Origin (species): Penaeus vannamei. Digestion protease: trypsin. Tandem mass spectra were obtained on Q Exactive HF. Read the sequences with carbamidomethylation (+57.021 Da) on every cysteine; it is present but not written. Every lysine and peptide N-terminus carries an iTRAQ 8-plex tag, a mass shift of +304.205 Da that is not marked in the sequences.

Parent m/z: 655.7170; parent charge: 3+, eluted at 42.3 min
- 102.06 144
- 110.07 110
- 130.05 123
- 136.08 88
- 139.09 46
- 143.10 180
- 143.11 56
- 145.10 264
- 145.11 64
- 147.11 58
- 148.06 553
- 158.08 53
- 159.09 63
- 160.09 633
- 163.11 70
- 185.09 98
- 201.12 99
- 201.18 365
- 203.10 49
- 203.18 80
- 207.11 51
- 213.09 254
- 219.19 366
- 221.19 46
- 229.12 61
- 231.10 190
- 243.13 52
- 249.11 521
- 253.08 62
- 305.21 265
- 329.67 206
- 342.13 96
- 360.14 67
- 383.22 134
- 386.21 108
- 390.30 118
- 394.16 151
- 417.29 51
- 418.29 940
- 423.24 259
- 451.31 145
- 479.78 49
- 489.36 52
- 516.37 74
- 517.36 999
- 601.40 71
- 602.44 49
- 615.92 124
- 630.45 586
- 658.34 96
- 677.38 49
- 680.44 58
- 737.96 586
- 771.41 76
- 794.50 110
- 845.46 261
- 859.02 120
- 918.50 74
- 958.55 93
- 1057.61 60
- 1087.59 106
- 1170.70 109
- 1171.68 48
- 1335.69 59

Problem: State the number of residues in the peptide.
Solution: It has 12 residues.

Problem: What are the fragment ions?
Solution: 102.06 = immonium E | 130.05 = y1-H2O | 148.06 = y1 | 201.12 = int. DI-CO | 229.12 = int. DI | 231.10 = y2-H2O | 243.13 = int. IE | 249.11 = y2 | 305.21 = tag ion | 360.14 = y3-H2O | 390.30 = a1 | 418.29 = b1 | 489.36 = a2 | 517.36 = b2 | 601.40 = int. PAK | 615.92 = b6^2 | 630.45 = b3 | 677.38 = int. KED | 680.44 = b7^2 | 737.96 = b8^2 | 794.50 = b9^2 | 845.46 = int. PAKED | 859.02 = b10^2 | 958.55 = int. PAKEDI | 1335.69 = y9

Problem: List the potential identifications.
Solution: IVLPAKEDIETE (near certain, 99%)

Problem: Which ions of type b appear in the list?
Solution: b1, b2, b3, b6, b7, b8, b9 and b10.

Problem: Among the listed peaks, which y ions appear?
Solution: y1, y2 and y9.